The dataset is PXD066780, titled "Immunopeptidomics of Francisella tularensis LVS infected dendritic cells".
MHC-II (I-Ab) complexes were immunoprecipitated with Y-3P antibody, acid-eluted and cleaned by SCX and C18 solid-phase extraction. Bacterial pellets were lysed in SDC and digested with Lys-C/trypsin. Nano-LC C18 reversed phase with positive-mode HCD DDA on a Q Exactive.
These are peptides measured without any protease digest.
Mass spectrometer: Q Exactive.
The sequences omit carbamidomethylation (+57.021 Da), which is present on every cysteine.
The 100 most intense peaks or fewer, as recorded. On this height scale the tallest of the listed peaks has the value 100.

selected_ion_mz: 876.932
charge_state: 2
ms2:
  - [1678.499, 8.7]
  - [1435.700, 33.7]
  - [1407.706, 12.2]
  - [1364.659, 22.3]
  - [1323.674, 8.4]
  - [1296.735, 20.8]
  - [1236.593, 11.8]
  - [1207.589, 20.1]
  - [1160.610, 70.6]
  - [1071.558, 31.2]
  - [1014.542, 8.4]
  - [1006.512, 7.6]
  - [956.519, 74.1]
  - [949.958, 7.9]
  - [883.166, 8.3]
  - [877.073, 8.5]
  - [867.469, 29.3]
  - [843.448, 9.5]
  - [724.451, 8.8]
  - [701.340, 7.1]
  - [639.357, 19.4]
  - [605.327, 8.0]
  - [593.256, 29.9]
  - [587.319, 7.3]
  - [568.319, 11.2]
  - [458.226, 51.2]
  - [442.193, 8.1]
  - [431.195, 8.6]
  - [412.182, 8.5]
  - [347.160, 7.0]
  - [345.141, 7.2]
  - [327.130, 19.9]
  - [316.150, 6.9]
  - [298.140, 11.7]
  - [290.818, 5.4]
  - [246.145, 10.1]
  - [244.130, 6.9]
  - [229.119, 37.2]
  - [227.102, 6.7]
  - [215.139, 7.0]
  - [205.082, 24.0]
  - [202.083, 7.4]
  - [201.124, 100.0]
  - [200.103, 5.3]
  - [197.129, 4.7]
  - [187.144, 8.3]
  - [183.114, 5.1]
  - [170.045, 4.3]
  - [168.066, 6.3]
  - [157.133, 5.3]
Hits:
1. DISNYGFPRSVQAIDA (high, 99%)
Chemical formula: C77H117N21O26 | Theoretical neutral mass: 1751.8479 Da | Intensity explained: 58% | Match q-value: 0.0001 | Source protein: Neutrophil collagenase (Mmp8, O70138) | Organism: Mus musculus | Residues the ladder does not order: D1-I2, G6-F7, P8-V11, D15-A16
Peak labels:
mz,ion
205.082,y2
956.519,y9
1160.610,y11
1323.674,y12
229.119,b2
316.150,b3
593.256,b5
1236.593,b11
1364.659,b12
1435.700,b13
298.140,b3-H2O
412.182,b4-H2O
201.124,a2
1407.706,a13
200.103,int QA
202.083,int SN
568.319,int PRSVQ
639.357,int PRSVQA